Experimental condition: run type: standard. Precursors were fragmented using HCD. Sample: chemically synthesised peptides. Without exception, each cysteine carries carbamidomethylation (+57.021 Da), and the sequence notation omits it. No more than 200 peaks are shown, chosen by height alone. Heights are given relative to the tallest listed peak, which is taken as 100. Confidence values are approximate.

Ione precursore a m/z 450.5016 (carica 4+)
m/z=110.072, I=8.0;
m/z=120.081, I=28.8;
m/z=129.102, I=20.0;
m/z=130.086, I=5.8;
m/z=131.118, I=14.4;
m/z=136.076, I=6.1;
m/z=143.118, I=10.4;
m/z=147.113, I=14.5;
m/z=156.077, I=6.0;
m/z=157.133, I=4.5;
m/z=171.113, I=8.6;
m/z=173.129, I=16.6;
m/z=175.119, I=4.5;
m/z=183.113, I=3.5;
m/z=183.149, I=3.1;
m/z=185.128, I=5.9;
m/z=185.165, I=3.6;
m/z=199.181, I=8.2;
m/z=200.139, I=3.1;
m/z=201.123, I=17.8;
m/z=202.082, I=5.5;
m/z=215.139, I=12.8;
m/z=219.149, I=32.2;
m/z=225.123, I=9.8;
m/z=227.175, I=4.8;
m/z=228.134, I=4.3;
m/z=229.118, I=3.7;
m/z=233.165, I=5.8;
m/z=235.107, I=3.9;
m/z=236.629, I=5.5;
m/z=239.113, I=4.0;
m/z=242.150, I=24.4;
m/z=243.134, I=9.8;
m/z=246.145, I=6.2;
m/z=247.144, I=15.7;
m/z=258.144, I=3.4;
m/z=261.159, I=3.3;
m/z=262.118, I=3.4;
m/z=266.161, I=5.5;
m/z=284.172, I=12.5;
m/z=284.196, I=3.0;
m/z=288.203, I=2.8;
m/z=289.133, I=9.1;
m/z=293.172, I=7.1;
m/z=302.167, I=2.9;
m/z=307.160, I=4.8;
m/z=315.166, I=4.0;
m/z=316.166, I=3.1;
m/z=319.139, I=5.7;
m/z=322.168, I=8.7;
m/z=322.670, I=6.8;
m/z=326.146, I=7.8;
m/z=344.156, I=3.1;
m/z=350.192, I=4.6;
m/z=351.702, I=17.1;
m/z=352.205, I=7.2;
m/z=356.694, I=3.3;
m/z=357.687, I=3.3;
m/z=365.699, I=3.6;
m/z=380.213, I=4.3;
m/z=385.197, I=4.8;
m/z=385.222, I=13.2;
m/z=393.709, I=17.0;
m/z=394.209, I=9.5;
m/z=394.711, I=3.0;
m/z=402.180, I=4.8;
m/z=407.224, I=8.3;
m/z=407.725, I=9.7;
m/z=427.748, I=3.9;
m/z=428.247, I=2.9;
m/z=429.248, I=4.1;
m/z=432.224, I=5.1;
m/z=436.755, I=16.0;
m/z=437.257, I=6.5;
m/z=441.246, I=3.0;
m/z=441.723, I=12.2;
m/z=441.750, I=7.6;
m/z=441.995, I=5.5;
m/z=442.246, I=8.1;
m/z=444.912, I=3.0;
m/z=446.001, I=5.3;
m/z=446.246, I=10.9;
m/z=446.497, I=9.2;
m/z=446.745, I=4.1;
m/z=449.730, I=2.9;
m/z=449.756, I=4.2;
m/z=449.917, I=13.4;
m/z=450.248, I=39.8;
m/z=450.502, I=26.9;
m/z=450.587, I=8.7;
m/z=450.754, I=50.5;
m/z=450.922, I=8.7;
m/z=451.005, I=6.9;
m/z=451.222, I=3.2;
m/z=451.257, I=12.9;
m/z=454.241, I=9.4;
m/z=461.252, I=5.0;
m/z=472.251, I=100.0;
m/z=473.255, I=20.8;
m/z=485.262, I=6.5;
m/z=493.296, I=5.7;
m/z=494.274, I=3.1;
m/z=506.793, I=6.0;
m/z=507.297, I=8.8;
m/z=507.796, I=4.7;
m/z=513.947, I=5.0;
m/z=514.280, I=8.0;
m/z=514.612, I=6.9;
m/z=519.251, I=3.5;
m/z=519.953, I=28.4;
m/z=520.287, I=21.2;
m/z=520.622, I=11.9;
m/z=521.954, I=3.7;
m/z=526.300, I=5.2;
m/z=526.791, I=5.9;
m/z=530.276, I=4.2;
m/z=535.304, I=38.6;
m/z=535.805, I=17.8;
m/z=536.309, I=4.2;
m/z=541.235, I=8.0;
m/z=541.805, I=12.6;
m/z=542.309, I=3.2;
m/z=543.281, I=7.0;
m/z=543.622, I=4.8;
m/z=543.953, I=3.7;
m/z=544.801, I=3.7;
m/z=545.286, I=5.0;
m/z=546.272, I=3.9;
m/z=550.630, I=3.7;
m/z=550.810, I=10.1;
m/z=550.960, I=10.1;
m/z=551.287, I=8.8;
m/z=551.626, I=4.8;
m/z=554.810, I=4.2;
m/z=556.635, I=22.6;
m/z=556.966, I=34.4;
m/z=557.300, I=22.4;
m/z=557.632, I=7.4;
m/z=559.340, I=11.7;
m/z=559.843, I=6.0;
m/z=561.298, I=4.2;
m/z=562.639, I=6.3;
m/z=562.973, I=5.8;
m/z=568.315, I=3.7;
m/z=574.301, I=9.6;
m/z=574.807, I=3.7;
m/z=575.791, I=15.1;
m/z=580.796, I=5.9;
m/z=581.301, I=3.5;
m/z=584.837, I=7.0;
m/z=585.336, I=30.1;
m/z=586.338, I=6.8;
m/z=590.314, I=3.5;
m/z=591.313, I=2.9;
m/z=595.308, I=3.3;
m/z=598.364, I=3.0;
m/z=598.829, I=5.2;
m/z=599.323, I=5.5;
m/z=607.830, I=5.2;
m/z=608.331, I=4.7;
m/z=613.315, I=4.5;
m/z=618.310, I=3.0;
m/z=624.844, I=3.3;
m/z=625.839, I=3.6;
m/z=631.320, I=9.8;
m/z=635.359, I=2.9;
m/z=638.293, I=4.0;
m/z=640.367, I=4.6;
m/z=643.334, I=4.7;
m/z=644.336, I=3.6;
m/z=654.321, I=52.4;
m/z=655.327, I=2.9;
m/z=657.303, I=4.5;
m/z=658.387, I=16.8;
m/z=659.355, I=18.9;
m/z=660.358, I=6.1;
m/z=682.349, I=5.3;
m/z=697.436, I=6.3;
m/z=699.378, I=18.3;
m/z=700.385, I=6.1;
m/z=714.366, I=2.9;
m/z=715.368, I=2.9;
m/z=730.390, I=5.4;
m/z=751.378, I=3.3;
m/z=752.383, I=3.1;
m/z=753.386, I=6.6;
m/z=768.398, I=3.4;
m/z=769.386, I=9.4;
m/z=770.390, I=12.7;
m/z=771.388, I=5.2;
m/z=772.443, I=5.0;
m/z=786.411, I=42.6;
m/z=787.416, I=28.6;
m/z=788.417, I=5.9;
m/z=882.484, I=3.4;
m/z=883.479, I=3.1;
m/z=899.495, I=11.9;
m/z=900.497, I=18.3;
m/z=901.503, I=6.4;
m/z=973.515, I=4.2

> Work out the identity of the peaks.
472.251  y(4)
450.754  prec++++ 13C
786.411  y(7)
535.304  y(10)++
585.336  y(5)
787.416  y(7) 13C
519.953  y(14)+++
450.502  prec++++
242.150  b(2)
520.287  y(14)+++ 13C
473.255  y(4) 13C
129.102  y(1)-H2O
699.378  y(6)
900.497  b(8)
201.123  TV internal
535.805  y(10)++ 13C
393.709  y(7)++
173.129  TV-CO internal
147.113  y(1)
385.222  y(3)
451.257  prec++++ 13C3
770.390  b(7)-NH3
541.805  b(10)-H2O++
284.172  y(2)
520.622  y(14)+++ 13C2
899.495  y(8)
446.246  prec-NH3++++
143.118  GL-CO internal
550.810  b(10)++
631.320  b(5)
225.123  b(2)-NH3
394.209  y(7)++ 13C
769.386  y(7)-NH3
454.241  y(4)-H2O
446.497  prec-NH3++++ 13C
289.133  CK internal
507.297  b(9)++
171.113  GL internal
199.181  LL-CO internal
110.072  Imm-H
326.146  STH internal
441.750  b(8)-H2O++
293.172  y(5)++
584.837  y(11)++
451.005  prec++++ 13C2
586.338  y(5) 13C
901.503  b(8) 13C
562.639  y(15)+++
700.385  y(6) 13C
506.793  y(9)++
788.417  y(7) 13C2
526.791  y(10)-NH3++
130.086  y(1)-NH3
562.973  y(15)+++ 13C
266.161  y(2)-H2O
202.082  SN internal
236.629  y(4)++
599.323  b(11)-NH3++
730.390  b(6)
682.349  y(6)-NH3
446.001  prec-H2O++++
607.830  b(11)++
598.829  b(11)-H2O++
771.388  b(7)-NH3 13C
526.300  y(10)-H2O++
227.175  LL internal
402.180  b(3)
385.197  y(7)-NH3++
307.160  b(5)-H2O++
507.796  b(9)++ 13C
608.331  b(11)++ 13C
350.192  y(6)++
613.315  b(5)-H2O
228.134  NI internal
530.276  b(4)
536.309  y(10)++ 13C2
446.745  prec-NH3++++ 13C2
239.113  TH internal
315.166  LSN internal
365.699  b(6)++
183.113  TV-H2O internal
882.484  b(8)-H2O
258.144  TVG internal
768.398  y(7)-H2O
356.694  b(6)-H2O++
542.309  b(10)-H2O++ 13C
200.139  NI-CO internal
394.711  y(7)++ 13C2
441.246  y(8)-H2O++
284.196  GLL internal
428.247  LLSN internal
635.359  y(12)++

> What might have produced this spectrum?
LQCKTVGLLSNISTHK [99%]

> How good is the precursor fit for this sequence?
Theoretical m/z 450.5016; mass error +0.1 ppm.

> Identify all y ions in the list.
y1, y2, y3, y4, y5, y6, y7, y8, y9, y10, y11, y12, y14 and y15.

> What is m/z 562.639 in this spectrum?
m/z 562.639: y(15)+++, the last 15 residues (QCKTVGLLSNISTHK), charge 3+.